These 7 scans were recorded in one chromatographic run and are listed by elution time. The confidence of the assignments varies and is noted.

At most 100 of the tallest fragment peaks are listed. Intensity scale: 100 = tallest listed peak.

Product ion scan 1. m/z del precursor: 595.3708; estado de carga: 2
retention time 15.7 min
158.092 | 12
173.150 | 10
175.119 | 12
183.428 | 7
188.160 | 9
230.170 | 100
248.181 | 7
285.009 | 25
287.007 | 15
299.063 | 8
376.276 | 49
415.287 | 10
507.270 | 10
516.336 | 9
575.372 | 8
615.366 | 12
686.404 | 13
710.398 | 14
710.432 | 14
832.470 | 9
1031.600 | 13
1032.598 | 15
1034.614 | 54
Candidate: K(+229.16)GEAAQK(+229.16) (prob. 60%); or (+229.16)-KGEAAQK(+229.16) (prob. 25%)
Too few site-determining ions to place the modification firmly.
Precursor neutral mass: 1188.727 Da
Matched peaks, taking the likeliest candidate:
  230.170 whole tag
  376.276 y1
  686.404 b5
  615.366 b4
  415.287 b2
  516.336 a3
  832.470 y6
  575.372 y3

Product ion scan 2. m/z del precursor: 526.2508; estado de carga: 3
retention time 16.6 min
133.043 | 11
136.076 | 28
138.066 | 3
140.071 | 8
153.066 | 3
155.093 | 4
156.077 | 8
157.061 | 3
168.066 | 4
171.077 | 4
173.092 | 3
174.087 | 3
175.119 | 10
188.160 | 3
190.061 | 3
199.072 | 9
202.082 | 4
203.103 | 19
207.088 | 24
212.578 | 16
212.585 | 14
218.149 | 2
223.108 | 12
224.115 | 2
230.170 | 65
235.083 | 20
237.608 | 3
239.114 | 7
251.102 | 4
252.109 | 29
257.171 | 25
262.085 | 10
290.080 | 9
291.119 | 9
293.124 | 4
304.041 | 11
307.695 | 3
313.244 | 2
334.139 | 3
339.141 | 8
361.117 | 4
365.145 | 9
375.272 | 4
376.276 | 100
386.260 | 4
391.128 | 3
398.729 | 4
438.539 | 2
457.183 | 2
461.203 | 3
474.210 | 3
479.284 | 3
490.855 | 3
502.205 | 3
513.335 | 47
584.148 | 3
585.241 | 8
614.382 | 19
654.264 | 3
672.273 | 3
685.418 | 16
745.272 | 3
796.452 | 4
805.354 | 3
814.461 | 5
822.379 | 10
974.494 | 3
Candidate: HNSYTC(+57.02)EATHK(+229.16) (prob. 99%)
PTMs: carbamidomethylation on C6 and a TMT 6/10/11-plex tag on K11 | Precursor neutral mass: 1575.731 Da
Matched peaks:
  376.276 y1
  230.170 whole tag
  513.335 y2
  252.109 b2
  136.076 immonium Y
  257.171 y2 2+
  235.083 b2-NH3
  614.382 y3
  685.418 y4
  223.108 int SY-CO
  133.043 immonium C(cam)
  262.085 int TC(+57.02)
  365.145 int NSY
  290.080 int C(+57.02)E
  339.141 b3
  585.241 b5-H2O
  239.114 int TH
  814.461 y5
  202.082 int NS
  398.729 y5-H2O 2+
  361.117 int C(+57.02)EA
  251.102 int SY
  293.124 b5-H2O 2+
  796.452 y5-H2O
  174.087 int NS-CO
  173.092 int AT
  474.210 a4
  391.128 int TC(+57.02)E
  974.494 y6
  745.272 b6-H2O
  502.205 b4
  307.695 y3 2+
  224.115 a2

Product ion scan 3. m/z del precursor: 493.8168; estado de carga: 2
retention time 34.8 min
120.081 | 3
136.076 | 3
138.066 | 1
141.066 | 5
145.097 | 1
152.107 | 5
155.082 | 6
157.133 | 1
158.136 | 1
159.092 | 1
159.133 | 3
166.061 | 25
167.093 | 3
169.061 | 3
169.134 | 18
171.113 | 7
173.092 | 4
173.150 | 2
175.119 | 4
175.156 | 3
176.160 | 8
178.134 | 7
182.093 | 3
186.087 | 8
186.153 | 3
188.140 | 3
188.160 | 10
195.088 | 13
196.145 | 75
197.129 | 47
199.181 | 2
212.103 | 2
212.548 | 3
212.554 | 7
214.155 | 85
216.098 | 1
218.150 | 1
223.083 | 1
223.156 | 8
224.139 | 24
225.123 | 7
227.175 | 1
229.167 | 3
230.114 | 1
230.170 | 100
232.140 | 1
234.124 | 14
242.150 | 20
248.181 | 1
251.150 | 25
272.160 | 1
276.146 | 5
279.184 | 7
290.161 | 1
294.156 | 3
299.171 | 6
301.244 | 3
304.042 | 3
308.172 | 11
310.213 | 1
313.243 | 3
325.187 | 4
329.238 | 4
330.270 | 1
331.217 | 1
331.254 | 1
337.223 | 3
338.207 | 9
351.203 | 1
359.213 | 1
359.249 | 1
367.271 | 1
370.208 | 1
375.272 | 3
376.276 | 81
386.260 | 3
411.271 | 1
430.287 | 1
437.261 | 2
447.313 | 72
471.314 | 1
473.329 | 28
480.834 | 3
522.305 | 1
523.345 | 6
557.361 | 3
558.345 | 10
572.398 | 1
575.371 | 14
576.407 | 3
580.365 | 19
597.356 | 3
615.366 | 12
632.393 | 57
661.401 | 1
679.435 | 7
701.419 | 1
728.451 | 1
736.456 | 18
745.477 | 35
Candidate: QILGQAK(+229.16) (prob. 90%)
PTMs: a TMT 6/10/11-plex tag on K7 | Precursor neutral mass: 985.619 Da
Matched peaks:
  230.170 whole tag
  214.155 a2
  376.276 y1
  447.313 y2
  632.393 y4
  745.477 y5
  224.139 b2-H2O
  242.150 b2
  575.371 y3
  615.366 y4-NH3
  558.345 y3-NH3
  338.207 b3-NH3
  186.087 int GQ
  225.123 b2-NH3
  171.113 int LG
  299.171 int LGQ
  337.223 b3-H2O
  557.361 y3-H2O
  199.181 int IL-CO
  359.249 y1-NH3
  728.451 y5-NH3
  227.175 int IL
  430.287 y2-NH3
  522.305 b5-H2O
  370.208 int LGQA

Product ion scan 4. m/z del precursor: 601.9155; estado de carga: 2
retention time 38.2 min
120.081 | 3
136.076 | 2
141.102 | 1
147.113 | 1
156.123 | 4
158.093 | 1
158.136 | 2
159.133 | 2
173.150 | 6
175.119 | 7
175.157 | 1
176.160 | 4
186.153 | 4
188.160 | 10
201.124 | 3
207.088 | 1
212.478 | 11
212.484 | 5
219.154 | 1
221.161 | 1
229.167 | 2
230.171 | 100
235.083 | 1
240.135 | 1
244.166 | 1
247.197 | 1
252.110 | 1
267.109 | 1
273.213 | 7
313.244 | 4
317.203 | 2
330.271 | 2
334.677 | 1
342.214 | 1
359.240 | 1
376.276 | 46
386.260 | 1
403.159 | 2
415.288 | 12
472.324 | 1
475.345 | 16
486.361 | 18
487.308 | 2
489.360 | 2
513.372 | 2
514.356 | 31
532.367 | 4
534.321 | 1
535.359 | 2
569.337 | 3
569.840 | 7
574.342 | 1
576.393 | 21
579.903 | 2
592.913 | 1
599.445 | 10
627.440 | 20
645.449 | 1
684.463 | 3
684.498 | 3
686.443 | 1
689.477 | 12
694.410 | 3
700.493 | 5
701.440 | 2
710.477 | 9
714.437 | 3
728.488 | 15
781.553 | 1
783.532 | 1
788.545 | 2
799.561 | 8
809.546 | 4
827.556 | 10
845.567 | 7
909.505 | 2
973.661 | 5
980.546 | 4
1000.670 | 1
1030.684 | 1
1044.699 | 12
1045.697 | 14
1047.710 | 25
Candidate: K(+229.16)GVITVK(+229.16) (prob. 60%); or (+229.16)-KGVITVK(+229.16) (prob. 30%)
Too few site-determining ions to place the modification firmly.
Precursor neutral mass: 1201.816 Da
Matched peaks, taking the likeliest candidate:
  230.171 whole tag
  376.276 y1
  514.356 b3
  576.393 y3
  627.440 b4
  486.361 a3
  475.345 y2
  728.488 b5
  689.477 y4
  415.288 b2
  827.556 b6
  599.445 a4
  710.477 b5-H2O
  799.561 a6
  845.567 y6
  700.493 a5
  809.546 b6-H2O
  201.124 int TV
  788.545 y5
  330.271 a1
  386.260 y5-NH3 2+
  592.913 precursor-H2O 2+

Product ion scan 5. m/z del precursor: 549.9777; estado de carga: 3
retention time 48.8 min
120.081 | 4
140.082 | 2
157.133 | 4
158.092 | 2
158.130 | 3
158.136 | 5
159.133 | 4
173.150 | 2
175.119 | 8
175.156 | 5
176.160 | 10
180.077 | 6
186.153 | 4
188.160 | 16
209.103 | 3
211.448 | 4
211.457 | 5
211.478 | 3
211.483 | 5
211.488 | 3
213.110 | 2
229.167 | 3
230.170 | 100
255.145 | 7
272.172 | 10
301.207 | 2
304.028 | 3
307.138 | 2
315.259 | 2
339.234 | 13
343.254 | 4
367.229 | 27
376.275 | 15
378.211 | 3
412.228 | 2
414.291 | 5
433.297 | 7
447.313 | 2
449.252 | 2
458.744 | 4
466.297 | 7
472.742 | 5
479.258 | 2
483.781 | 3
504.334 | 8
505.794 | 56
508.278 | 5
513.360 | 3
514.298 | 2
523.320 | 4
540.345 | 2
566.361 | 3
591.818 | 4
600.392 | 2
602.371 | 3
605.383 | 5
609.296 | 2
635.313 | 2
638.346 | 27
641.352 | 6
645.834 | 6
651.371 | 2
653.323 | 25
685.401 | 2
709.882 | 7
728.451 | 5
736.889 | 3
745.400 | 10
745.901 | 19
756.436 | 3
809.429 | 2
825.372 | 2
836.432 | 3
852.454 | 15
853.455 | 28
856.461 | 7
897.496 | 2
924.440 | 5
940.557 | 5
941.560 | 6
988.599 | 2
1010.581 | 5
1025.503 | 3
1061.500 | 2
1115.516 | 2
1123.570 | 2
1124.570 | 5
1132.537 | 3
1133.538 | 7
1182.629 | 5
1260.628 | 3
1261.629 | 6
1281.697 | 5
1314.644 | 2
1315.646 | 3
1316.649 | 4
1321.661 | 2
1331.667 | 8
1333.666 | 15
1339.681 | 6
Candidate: not identified
Precursor neutral mass: 1646.911 Da

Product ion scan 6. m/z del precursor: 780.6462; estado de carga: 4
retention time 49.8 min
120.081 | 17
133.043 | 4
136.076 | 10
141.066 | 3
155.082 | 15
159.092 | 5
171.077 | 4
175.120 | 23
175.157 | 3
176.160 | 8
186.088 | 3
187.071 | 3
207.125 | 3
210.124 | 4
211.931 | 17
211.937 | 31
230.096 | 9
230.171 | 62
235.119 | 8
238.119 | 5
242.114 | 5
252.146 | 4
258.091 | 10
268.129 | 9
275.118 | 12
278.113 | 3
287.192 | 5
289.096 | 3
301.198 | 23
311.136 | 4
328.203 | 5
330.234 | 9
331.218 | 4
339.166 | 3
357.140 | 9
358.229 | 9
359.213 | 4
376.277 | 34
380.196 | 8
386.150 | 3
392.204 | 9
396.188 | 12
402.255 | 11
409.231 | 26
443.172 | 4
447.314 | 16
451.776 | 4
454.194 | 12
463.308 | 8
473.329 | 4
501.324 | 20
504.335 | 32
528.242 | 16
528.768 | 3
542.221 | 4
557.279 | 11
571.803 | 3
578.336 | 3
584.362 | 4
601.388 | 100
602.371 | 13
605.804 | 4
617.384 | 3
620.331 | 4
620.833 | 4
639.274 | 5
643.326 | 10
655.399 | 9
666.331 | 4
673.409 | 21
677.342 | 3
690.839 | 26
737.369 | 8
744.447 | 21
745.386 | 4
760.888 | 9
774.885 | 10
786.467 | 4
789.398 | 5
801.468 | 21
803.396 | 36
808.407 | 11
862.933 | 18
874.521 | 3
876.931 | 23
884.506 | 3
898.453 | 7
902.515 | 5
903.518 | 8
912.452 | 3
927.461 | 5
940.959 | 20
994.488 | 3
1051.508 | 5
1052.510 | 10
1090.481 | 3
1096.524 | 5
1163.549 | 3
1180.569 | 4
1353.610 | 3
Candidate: (+229.16)-GAP(+15.99)GDRGEAGPP(+15.99)GPAGFAGPP(+15.99)GADGQPGAK(+229.16) (prob. 70%); or other (prob. 30%)
Precursor neutral mass: 3118.556 Da
Matched peaks:
  601.388 y4
  230.171 whole tag
  803.396 b16 2+
  376.277 y1
  504.335 y3
  690.839 b13 2+
  876.931 b17 2+
  301.198 y4 2+
  940.959 b19 2+
  120.081 immonium F
  447.314 y2
  454.194 int PP(+15.99)GAD
  396.188 int P(+15.99)GPAG
  557.279 b10 2+
  774.885 b15 2+
  643.326 b5
  268.129 int GPP(+15.99)
  357.140 int AP(+15.99)GD
  330.234 a2
  358.229 b2
  242.114 int AP(+15.99)G
  287.192 b1
  1096.524 b10-NH3
  542.221 int P(+15.99)GADGQ
  584.362 y4-NH3
  605.804 b11 2+
  786.467 y6
  620.833 y11 2+ iso1
  620.331 y11 2+
  912.452 b18 2+
  339.166 int AGPP(+15.99)
  571.803 y10 2+
  528.768 b9 2+

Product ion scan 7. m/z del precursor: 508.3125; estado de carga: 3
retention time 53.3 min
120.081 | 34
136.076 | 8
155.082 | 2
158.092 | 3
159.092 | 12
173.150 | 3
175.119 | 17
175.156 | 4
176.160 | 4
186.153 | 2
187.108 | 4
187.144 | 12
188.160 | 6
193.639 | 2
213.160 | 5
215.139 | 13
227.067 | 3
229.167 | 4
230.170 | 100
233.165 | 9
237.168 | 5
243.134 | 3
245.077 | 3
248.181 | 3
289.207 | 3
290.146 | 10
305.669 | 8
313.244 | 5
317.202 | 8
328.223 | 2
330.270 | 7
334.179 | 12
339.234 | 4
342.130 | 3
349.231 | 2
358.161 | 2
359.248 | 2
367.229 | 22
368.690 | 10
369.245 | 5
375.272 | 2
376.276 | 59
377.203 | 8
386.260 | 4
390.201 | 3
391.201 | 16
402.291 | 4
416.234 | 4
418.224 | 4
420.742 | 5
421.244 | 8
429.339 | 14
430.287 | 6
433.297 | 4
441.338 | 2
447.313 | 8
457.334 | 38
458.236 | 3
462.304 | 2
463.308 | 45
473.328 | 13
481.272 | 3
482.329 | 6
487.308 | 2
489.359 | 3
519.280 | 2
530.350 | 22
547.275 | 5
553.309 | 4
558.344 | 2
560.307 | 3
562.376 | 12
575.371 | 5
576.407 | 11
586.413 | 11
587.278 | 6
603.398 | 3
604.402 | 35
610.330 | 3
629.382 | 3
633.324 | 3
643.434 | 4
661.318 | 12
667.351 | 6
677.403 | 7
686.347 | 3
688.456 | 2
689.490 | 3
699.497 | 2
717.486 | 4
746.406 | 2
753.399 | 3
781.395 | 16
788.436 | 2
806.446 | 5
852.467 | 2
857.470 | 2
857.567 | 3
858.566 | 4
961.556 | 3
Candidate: K(+229.16)VFIEDVSK(+229.16) (prob. 95%)
PTMs: a TMT 6/10/11-plex tag on K1 and a TMT 6/10/11-plex tag on K9 | Precursor neutral mass: 1521.916 Da
Matched peaks:
  230.170 whole tag
  376.276 y1
  463.308 y2
  457.334 b2
  604.402 b3
  120.081 immonium F
  429.339 a2
  562.376 y3
  576.407 a3
  330.270 a1
  677.403 y4
  806.446 y5
  717.486 b4
  390.201 int FIE
  689.490 a4
  961.556 b6
  359.248 b4 2+
  358.161 int IED
  788.436 y5-H2O

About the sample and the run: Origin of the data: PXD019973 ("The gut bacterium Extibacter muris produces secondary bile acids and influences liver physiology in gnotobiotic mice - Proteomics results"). The sample is from Mus musculus. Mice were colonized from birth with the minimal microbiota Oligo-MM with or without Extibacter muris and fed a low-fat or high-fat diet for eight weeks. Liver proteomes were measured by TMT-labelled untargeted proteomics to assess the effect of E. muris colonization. Sample conditions: material: liver. Enzymatic digestion was performed using trypsin. Instrument of acquisition: Q Exactive HF.